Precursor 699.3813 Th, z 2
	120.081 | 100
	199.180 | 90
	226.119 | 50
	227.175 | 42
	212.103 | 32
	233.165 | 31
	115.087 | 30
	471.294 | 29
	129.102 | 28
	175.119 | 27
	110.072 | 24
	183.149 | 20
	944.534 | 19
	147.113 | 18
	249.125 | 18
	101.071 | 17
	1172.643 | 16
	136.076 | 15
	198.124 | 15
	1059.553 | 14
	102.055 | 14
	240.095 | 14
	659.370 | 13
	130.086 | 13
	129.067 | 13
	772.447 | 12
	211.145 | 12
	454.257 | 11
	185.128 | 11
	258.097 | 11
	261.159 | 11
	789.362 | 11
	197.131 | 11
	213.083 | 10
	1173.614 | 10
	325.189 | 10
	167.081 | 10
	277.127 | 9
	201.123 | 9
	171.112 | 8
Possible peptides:
1) PQLDTAIGQWLR (0.99)
PTMs: none | Elemental formula: C63H100N18O18 | Mass error: +1.3 ppm | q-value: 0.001 | Source protein: Glucose 1,6-bisphosphate synthase (Pgm2l1, Q8CAA7) | Residues: 23-34 | Organism: Mus musculus | Observed mass: 1396.748 Da | Peptide ends: one end was not made by the enzyme
Fragment annotation: 175.119 = y1, 659.370 = y5, 772.447 = y6, 944.534 = y8, 1059.553 = y9, 1172.643 = y10, 226.119 = b2, 198.124 = a2, 101.071 = Q immonium

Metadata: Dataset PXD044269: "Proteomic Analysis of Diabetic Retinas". The sample was obtained from Mus musculus. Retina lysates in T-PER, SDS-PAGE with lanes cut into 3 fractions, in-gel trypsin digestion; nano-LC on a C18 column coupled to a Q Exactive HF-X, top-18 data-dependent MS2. Sample conditions: strain: C57BL/6J; material: retina; extract: global proteome (no glycan enrichment). Protein digestion was performed with trypsin. Fragmentation technique: HCD.